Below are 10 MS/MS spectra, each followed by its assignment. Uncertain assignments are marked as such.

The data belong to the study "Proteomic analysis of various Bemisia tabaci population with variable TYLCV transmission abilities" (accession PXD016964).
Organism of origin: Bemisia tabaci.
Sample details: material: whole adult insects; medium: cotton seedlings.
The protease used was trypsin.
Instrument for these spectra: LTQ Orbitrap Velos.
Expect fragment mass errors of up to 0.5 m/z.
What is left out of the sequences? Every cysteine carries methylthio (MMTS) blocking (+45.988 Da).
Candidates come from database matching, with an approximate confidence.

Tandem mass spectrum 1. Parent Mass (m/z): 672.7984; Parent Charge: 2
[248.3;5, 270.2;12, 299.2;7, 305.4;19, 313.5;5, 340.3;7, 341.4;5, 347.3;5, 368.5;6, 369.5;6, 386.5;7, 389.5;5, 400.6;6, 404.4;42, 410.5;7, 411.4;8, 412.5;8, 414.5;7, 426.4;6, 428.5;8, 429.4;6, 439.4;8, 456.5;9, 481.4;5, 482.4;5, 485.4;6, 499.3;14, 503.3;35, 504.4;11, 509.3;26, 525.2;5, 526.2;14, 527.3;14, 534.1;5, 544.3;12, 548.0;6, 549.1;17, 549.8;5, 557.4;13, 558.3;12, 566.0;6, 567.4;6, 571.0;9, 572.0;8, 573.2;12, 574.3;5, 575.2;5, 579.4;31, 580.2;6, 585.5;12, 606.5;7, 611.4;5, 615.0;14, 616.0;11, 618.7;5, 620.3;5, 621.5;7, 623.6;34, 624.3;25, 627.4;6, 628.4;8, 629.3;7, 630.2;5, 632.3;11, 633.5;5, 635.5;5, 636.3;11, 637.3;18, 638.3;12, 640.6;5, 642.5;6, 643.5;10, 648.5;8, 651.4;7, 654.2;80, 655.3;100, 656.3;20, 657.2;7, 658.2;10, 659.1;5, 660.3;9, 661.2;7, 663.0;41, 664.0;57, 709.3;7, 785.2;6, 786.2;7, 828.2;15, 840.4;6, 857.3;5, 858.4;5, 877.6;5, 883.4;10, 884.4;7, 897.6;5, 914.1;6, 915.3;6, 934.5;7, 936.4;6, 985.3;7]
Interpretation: not identified

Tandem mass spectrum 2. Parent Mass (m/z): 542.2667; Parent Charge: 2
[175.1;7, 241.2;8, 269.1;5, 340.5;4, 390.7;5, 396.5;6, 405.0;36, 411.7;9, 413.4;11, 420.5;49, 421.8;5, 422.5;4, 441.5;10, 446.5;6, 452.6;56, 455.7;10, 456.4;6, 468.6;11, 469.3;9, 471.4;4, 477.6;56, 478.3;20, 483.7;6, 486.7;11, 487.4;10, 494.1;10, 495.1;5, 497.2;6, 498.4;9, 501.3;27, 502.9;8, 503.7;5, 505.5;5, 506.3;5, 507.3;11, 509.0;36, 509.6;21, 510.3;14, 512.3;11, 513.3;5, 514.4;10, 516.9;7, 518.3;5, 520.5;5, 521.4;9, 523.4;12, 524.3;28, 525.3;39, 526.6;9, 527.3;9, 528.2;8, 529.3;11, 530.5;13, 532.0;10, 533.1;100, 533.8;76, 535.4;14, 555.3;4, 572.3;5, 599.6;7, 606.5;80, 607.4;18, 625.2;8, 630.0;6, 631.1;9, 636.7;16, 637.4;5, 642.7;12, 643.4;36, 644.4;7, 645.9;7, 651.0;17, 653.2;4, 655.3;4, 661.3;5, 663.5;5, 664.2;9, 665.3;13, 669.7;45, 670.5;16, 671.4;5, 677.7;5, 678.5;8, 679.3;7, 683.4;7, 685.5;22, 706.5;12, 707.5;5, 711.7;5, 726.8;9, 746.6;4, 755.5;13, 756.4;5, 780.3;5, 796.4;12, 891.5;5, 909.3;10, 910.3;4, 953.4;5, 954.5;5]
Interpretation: no peptide assigned

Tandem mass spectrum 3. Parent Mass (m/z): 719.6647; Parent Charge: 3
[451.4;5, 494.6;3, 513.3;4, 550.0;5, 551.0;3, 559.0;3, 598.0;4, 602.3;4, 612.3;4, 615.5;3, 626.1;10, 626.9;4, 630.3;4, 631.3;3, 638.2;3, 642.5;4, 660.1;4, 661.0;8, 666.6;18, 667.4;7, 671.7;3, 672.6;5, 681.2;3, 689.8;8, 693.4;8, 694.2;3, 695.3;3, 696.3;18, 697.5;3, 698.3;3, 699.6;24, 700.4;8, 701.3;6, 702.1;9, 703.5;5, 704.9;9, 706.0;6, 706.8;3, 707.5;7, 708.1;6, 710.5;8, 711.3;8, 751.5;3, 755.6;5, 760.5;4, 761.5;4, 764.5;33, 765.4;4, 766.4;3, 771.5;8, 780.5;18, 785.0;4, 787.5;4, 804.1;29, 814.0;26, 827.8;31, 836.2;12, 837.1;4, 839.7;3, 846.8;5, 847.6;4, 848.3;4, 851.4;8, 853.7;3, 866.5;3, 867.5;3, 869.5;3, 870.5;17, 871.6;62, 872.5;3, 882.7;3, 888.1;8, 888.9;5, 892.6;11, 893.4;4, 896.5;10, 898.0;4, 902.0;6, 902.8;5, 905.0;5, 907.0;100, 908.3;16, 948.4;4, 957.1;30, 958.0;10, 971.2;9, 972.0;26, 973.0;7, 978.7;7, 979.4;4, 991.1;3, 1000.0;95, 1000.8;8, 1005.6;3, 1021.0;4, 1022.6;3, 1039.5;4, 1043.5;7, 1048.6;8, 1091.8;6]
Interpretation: ASGEADVEFGSLDEAMAAMKK [98%]
Chemical formula: C90H145N23O34S2
Monoisotopic mass: 2155.9766 Da
Bond coverage: 7 of 20
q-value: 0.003
Order not shown by the fragments: G3-E4, E8-F9, G10-K21
Labelled peaks:
907.0	y17^2
1000.0	y19^2
871.6	y16^2
764.5	y14^2
814.0	y15^2
696.3	y20^3
626.1	y12^2
630.3	b7

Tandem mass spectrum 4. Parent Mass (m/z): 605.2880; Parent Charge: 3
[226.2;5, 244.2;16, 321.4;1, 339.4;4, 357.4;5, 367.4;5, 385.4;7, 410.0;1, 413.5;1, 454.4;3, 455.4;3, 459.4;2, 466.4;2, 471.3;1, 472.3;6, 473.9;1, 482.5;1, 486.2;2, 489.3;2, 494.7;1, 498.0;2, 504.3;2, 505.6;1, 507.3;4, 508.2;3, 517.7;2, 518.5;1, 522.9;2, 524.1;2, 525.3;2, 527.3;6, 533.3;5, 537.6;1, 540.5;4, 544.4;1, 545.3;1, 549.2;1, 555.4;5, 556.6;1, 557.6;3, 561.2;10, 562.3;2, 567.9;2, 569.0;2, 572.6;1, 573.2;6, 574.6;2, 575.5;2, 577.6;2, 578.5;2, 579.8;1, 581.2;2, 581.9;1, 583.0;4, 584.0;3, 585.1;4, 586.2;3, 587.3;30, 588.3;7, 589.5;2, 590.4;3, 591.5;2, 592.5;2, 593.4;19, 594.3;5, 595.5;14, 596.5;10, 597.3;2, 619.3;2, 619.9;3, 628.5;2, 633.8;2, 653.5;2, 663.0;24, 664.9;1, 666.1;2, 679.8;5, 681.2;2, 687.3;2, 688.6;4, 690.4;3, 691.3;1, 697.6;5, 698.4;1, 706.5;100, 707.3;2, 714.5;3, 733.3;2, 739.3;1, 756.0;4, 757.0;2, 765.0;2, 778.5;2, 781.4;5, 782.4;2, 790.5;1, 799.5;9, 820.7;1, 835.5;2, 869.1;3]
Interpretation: ESSVSSQSLKGEEMTSK [98%]
Chemical formula: C72H124N20O32S
Monoisotopic mass: 1812.8411 Da
Bond coverage: 9 of 16
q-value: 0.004
Order not shown by the fragments: E1-S2, S8-L9, G11-E12, E13-K17
Labelled peaks:
706.5	y13^2
663.0	y12^2
595.5	y5
799.5	y15^2
781.4	y7
555.4	y10^2
756.0	y14^2
455.4	y8^2
619.3	y11^2
782.4	y7+i

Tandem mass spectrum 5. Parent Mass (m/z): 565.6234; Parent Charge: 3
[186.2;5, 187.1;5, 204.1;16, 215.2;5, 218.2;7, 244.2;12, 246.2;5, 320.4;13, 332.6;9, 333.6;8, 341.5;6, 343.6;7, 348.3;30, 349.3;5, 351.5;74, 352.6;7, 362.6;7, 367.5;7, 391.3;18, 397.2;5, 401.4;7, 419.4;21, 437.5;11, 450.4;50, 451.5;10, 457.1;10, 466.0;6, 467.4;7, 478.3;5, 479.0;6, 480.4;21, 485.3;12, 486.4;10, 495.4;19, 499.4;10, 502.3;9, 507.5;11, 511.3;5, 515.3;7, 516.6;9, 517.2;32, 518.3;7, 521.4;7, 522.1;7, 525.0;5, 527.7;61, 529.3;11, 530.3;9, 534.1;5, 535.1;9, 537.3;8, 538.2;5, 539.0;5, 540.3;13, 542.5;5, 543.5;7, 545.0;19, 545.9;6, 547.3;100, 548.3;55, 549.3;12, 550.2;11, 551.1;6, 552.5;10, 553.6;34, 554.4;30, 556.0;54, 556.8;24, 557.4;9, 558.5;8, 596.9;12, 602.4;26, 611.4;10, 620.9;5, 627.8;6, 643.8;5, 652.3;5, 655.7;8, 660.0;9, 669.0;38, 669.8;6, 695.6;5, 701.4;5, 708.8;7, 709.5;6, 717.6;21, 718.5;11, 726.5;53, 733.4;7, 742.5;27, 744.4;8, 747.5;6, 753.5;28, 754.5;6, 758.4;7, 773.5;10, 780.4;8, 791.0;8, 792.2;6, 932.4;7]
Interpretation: not identified

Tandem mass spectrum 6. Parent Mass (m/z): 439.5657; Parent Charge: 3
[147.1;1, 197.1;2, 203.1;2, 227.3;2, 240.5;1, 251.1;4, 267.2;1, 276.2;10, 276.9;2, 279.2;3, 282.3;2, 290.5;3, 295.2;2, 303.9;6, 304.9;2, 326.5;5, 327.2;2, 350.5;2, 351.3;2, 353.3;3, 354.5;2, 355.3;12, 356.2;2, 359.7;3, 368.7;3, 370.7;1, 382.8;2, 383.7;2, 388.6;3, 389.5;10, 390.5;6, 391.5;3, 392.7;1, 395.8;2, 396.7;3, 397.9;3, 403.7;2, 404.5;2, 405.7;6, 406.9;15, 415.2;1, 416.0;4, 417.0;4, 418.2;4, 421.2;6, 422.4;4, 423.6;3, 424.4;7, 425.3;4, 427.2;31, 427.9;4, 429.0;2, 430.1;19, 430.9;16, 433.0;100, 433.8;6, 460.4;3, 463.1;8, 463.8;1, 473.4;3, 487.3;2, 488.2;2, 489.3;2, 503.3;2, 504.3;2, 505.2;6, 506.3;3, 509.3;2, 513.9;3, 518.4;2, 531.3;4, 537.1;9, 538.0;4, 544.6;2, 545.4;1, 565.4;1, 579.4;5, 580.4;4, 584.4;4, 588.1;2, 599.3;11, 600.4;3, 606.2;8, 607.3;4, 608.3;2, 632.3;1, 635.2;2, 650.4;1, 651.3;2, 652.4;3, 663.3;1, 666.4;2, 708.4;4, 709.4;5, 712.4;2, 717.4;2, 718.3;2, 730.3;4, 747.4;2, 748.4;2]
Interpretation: unassigned

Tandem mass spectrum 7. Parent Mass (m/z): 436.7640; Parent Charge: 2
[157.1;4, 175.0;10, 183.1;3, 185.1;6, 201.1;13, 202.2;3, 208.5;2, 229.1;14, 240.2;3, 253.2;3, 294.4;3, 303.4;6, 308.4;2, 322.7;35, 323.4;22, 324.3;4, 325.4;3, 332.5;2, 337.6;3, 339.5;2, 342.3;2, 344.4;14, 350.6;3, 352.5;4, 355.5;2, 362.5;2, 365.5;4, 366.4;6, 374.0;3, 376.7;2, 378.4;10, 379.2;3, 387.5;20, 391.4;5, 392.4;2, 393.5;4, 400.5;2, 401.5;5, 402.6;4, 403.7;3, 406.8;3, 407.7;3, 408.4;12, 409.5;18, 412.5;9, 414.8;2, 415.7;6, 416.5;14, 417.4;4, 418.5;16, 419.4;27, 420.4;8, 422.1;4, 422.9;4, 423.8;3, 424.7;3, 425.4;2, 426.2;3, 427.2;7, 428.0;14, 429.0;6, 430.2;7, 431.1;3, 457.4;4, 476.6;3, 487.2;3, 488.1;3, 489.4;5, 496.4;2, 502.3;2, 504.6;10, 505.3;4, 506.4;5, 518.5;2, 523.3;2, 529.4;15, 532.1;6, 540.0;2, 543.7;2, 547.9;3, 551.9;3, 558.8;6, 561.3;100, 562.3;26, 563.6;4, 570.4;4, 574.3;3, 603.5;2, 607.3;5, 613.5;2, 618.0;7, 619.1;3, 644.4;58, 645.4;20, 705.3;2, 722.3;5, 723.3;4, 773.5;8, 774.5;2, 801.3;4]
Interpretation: DLLDLKR [40%]; alternatively LDDIIKR [25%]
Different peptides fit this precursor.
Labelled peaks (best match):
644.4	y5
322.7	y5^2
645.4	y5+i
428.0	prec-H2O^2
416.5	y3
229.1	b2
201.1	a2
175.0	y1
457.4	b4
417.4	y3+i
570.4	b5
342.3	b3

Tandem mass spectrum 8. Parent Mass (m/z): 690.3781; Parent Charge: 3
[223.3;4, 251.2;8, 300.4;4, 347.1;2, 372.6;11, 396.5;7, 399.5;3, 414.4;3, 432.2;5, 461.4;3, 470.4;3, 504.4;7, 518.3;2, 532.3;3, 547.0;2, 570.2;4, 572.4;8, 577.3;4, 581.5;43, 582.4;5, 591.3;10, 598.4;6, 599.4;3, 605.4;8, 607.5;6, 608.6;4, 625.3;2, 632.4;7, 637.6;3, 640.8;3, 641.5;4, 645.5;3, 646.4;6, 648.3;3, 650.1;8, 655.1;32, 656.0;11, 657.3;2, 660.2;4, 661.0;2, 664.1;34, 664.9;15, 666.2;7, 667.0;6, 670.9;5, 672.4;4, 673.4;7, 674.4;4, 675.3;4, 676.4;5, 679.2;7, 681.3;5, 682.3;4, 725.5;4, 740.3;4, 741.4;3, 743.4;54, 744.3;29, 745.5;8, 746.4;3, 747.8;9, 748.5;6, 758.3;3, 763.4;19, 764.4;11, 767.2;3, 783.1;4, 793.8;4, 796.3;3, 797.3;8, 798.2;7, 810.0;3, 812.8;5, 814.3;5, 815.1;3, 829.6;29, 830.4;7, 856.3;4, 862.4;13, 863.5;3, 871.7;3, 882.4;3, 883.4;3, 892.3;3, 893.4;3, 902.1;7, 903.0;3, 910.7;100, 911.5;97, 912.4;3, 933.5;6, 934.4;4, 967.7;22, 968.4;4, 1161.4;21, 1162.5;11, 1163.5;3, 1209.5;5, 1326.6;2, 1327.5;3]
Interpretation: no confident match

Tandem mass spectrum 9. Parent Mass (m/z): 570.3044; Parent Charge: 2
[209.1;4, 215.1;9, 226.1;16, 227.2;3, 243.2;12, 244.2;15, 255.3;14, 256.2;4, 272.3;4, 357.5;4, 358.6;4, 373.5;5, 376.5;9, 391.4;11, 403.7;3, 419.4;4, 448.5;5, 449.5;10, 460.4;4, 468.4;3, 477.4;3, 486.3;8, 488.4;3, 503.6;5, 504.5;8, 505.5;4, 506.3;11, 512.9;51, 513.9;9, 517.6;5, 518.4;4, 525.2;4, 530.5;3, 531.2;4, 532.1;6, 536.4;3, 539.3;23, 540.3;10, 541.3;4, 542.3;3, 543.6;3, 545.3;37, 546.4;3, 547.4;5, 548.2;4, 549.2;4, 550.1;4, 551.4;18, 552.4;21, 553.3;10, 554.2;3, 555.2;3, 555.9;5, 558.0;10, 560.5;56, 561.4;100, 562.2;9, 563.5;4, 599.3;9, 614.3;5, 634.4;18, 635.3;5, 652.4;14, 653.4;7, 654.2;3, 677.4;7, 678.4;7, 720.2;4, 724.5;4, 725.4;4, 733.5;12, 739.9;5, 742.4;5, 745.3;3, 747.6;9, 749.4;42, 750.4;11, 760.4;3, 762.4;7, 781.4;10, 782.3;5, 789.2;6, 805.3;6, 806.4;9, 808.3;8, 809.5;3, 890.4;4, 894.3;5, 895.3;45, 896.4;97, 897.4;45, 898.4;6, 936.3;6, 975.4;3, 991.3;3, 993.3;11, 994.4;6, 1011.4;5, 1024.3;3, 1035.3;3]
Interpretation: DKFDSSTLVK [90%]
Chemical formula: C50H82N12O18
Monoisotopic mass: 1138.5870 Da
Bond coverage: 9 of 9
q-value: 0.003
Order not shown by the fragments: none
Labelled peaks:
561.4	prec-H2O^2
896.4	y8
512.9	y9^2
897.4	y8+i
749.4	y7
634.4	y6
226.1	b2-H2O
244.2	b2
391.4	b3 or b7^2
993.3	b9
506.3	b4
750.4	y7+i
781.4	b7
994.4	b9+i
894.3	b8
635.3	y6+i
782.3	b7+i
547.4	y5
460.4	y4
975.4	b9-H2O

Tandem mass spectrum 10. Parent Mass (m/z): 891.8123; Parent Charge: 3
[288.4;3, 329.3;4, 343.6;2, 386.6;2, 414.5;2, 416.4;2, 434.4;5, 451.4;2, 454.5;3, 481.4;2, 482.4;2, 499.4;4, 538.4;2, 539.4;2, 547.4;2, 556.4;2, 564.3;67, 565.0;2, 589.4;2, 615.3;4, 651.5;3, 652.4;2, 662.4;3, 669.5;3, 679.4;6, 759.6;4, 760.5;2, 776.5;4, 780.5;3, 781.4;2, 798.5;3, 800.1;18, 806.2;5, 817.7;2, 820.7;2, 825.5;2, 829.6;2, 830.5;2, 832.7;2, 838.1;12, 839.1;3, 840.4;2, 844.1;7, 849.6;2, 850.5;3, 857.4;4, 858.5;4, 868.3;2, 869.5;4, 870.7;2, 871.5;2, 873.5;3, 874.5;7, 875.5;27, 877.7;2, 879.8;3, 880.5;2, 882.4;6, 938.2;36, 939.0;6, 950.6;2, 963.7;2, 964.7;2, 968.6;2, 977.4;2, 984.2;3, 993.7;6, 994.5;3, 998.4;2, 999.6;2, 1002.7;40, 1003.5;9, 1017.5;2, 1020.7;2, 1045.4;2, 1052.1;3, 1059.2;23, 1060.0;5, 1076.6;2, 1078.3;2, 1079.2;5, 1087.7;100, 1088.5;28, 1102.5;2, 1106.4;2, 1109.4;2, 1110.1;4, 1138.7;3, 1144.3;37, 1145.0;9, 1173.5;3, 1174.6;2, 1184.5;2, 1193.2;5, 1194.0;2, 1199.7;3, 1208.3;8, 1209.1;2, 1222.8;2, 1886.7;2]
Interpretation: unassigned